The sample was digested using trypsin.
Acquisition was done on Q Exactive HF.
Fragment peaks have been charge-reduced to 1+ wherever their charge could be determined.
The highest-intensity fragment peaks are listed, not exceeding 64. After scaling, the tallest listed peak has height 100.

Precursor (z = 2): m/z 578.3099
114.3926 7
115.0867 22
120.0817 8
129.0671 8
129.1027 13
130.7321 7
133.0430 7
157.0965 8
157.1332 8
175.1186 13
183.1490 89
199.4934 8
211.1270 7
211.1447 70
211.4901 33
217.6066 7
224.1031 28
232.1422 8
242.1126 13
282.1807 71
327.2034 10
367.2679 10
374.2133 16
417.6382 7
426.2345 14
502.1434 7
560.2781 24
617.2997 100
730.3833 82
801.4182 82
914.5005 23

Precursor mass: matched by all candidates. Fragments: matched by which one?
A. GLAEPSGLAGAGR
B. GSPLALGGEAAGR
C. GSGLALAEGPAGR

Which one? B, GSPLALGGEAAGR. Per candidate, the matched b and y ions number 2 for A, 10 for B and 2 for C.

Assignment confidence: 99%
Interpreted peaks: y1 = 175.1186 | y2 = 232.1422 | y4 = 374.2133 | y6 = 560.2781 | y7 = 617.2997 | y8 = 730.3833 | y9 = 801.4182 | y10 = 914.5005 | b3 = 242.1126 | b5 = 426.2345 | b3-H2O = 224.1031 | AG internal = 129.0671 | PL-CO internal = 183.1490 | PL internal = 211.1447 | PLA internal = 282.1807